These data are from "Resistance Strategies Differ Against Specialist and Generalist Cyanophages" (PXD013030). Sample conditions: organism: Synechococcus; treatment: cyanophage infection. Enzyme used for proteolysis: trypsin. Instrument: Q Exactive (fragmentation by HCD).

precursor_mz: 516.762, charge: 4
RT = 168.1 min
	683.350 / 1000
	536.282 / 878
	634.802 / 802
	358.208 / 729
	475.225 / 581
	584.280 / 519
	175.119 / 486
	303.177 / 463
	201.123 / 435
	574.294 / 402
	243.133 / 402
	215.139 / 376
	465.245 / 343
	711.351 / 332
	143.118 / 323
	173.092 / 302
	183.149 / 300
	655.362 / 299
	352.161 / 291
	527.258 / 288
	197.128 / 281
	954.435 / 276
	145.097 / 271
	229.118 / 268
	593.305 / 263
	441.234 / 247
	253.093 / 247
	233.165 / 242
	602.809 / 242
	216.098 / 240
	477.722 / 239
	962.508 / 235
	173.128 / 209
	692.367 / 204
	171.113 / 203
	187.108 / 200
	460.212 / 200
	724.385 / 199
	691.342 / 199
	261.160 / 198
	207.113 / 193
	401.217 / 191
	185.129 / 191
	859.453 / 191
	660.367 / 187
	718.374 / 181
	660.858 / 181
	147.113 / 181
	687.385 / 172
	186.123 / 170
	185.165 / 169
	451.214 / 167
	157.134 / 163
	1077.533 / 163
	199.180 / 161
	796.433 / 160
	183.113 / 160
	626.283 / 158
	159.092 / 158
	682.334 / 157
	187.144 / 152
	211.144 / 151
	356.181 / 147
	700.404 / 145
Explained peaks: 683.350 (b6) | 536.282 (b5) | 634.802 (y12^2+) | 475.225 (y5) | 584.280 (y11^2+) | 175.119 (y1) | 303.177 (y3) | 574.294 (y6) | 215.139 (int. LT) | 465.245 (b4) | 711.351 (y7) | 352.161 (b3) | 527.258 (y10^2+) | 197.128 (int. LT-H2O) | 954.435 (y9) | 253.093 (b2) | 233.165 (int. FL-CO) | 216.098 (int. TN) | 477.722 (y9^2+) | 691.342 (y13^2+) | 261.160 (int. FL) | 185.129 (int. IA) | 157.134 (int. IA-CO) | 796.433 (b7) | 626.283 (y12-NH3^2+) | 682.334 (y13-H2O^2+) | 187.144 (int. LT-CO) | 356.181 (y7^2+)
First choice: HDVIAFLTNVNEHVGDAGR, near certain, 99%
Modified residues: none
Monoisotopic mass: 2063.0185 Da
Intensity explained: 54%
Neutral mass: 2063.019 Da
Residues the ladder does not order: H1-D2, N11-E12, G15-D16, A17-G18